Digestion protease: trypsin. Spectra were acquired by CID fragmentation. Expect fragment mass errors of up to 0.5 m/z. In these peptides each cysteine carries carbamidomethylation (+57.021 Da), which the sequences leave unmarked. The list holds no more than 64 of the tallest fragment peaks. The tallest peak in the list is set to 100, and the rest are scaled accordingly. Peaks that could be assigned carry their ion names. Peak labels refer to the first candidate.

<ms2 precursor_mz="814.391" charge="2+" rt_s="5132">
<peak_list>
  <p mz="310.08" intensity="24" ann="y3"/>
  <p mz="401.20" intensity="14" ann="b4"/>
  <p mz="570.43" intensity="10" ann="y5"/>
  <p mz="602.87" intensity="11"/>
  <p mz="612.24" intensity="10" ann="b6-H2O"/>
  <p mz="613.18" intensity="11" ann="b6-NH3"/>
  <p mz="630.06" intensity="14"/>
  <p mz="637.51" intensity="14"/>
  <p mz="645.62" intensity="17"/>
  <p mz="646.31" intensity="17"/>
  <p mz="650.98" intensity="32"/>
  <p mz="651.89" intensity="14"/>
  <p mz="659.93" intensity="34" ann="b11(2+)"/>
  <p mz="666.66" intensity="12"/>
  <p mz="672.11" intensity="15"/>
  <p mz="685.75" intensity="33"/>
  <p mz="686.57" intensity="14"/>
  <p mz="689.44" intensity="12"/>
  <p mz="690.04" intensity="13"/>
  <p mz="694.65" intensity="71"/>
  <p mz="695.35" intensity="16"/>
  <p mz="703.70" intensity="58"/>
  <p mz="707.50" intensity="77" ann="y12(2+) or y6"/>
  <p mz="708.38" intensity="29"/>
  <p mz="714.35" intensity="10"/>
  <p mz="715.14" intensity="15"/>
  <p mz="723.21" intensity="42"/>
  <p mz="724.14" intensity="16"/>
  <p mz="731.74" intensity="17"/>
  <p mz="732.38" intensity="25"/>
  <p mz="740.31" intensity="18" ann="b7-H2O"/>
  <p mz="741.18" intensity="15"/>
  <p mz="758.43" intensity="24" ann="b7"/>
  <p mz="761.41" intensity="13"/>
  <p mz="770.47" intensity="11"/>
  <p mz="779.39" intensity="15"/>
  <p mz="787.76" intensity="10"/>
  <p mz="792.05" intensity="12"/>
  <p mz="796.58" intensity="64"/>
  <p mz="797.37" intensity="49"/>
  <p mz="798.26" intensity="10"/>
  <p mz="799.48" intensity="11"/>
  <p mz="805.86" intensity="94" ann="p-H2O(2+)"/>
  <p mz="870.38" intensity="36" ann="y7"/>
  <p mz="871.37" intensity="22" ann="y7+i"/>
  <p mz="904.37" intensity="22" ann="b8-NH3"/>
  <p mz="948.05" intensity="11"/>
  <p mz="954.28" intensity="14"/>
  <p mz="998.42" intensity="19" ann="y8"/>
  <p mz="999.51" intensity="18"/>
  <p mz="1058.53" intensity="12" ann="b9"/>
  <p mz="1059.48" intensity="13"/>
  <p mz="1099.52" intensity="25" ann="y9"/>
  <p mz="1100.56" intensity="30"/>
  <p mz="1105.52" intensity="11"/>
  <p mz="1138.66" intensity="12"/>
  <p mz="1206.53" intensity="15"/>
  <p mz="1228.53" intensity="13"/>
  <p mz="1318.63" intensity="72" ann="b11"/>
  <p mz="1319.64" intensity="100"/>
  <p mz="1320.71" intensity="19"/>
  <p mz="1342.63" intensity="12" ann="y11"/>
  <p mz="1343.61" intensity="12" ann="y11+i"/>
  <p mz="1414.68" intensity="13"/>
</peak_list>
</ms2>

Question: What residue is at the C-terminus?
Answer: F = phenylalanine.

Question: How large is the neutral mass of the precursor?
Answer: 1626.767 Da, calculated as (m/z − 1.00728) × 2.

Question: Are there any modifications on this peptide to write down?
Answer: No, nothing to report.

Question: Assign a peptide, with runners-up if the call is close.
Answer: LTADQTQYHFLSGF (prob. 99%)

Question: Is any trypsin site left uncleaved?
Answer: It has none.

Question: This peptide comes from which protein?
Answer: Phosphoenolpyruvate carboxykinase (ATP) (pckA, Q8X733), residues 374 to 387.

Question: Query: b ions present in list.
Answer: b4, b7, b9 and b11.